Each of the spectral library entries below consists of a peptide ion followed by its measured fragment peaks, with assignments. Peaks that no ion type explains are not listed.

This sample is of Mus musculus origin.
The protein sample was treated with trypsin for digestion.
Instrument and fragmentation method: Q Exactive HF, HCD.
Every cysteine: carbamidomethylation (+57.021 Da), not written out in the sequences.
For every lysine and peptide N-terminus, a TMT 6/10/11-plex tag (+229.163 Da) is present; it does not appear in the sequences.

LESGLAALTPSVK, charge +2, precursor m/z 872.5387
230.170,100 = intact tag
315.259,18 = a1
343.254,23 = b1
376.275,45 = y1
472.297,9 = b2
475.344,6 = y2
559.328,8 = b3
616.350,19 = b4
659.429,43 = y4
701.440,9 = a5
729.432,20 = b5
800.470,19 = b6
984.589,6 = b8
ID confidence: 99%